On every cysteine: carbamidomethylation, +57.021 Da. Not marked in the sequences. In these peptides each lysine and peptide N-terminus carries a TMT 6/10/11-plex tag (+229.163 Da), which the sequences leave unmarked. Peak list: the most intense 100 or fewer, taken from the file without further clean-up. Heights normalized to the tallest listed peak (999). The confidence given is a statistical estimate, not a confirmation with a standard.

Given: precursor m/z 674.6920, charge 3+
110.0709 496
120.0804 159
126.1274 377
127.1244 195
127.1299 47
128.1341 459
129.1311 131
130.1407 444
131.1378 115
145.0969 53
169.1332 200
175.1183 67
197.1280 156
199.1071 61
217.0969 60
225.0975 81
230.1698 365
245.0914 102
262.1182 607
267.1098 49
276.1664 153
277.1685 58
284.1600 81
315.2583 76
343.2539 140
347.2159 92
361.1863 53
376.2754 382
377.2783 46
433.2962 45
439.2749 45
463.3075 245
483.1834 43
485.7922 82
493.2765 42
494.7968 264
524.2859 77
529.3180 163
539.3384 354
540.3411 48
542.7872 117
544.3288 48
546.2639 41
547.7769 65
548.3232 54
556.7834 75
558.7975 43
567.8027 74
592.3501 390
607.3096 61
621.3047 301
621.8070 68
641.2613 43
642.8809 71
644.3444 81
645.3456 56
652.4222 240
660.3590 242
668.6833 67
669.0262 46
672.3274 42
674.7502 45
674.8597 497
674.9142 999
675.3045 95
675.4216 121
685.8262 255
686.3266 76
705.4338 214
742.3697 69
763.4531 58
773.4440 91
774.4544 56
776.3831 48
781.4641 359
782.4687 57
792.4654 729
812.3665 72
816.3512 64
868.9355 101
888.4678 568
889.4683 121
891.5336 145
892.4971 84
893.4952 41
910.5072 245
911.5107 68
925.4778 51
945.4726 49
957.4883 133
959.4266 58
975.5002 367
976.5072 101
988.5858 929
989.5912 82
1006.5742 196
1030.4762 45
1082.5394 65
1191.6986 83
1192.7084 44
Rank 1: EGLMLDSHEELYK (very high, 99%)
PTMs: only the fixed ones
Elemental formula: C84[13C]8H146N18[15N]2O28S
Mass error: -0.2 ppm
Intensity explained: 47%
Bond coverage: 10 of 12
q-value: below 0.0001
Organism: Felis catus
Peak identities:
888.4678  b6
110.0709  H immonium
128.1341  reporter ion
130.1407  reporter ion
376.2754  y1
126.1274  reporter ion
975.5002  b7
230.1698  tag ion
781.4641  y4
539.3384  y2
621.3047  b9^2
685.8262  b10^2
910.5072  y5
660.3590  b4
652.4222  y3
127.1244  reporter ion
529.3180  b3
957.4883  b7-H2O
129.1311  reporter ion
889.4683  b6+i
131.1378  reporter ion
976.5072  b7+i
773.4440  b5
892.4971  y5-H2O
524.2859  y6^2
686.3266  b10^2+i
556.7834  b8^2
567.8027  y7^2
742.3697  b11^2
911.5107  y5+i
621.8070  b9^2+i
668.6833  precursor-H2O^3
547.7769  b8-H2O^2
763.4531  y4-H2O
782.4687  y4+i
774.4544  b5+i
540.3411  y2+i
127.1299  reporter ion
377.2783  y1+i
558.7975  y7-H2O^2
483.1834  internal SHEE
893.4952  y5-H2O+i

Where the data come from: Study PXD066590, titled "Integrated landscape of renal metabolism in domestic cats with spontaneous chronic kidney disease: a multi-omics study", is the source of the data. The sample was prepared from Felis catus. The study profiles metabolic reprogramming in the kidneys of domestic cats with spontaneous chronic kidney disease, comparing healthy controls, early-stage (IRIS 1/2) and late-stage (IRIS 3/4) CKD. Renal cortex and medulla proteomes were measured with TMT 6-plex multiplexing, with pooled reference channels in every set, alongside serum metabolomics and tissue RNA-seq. Protease for the digest: trypsin. The measurements were made on Orbitrap Fusion Lumos.